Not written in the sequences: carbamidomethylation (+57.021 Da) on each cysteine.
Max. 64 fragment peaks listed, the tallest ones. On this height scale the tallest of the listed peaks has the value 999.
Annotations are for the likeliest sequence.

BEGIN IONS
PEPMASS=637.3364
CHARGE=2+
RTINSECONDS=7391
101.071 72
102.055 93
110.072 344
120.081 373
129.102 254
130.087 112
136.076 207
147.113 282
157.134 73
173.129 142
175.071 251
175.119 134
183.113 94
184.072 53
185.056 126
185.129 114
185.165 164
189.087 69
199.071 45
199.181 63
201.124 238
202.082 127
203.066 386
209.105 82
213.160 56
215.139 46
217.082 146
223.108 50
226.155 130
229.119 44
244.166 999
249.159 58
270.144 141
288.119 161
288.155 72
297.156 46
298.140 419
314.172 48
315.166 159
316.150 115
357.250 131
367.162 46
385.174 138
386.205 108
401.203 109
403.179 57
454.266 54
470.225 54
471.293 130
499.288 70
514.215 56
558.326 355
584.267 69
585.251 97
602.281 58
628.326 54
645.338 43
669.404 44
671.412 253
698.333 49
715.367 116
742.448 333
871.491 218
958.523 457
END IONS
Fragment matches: 244.166 = y2 | 958.523 = y9 | 298.140 = b3-H2O | 203.066 = b2 | 558.326 = y5 | 742.448 = y7 | 147.113 = y1 | 129.102 = y1-H2O | 671.412 = y6 | 175.071 = a2 | 201.124 = SL internal | 871.491 = y8 | 288.119 = SEA internal | 315.166 = ISN internal | 217.082 = SE internal | 173.129 = SL-CO internal | 385.174 = b4-H2O | 357.250 = y3 | 471.293 = y4 | 226.155 = y2-H2O | 202.082 = SN internal | 185.056 = b2-H2O | 316.150 = b3 | 185.129 = AI internal | 130.087 = y1-NH3 | 401.203 = LSEA internal | 386.205 = AISN internal | 585.251 = b6-H2O | 183.113 = SL-H2O internal | 102.055 = imm(E) | 157.134 = AI-CO internal | 288.155 = a3 | 189.087 = SE-CO internal | 403.179 = b4 | 514.215 = b5-H2O | 454.266 = y4-NH3 | 628.326 = precursor-H2O(2+) | 184.072 = SN-H2O internal | 698.333 = b7-H2O | 314.172 = EAI internal | 297.156 = ISN-H2O internal | 199.071 = SE-H2O internal
Assignment: DSLSEAISNLPK (99%)
Chemical formula: C54H92N14O21; Calculated monoisotopic mass: 1272.6561 Da; Share of listed intensity explained: 76%; Cleavages seen: 10 of 11; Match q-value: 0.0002

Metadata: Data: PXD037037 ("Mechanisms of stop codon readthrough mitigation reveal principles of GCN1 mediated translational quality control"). The study covers Caenorhabditis elegans and Homo sapiens. Cleaved with trypsin. Which instrument and fragmentation? Q Exactive HF and HCD.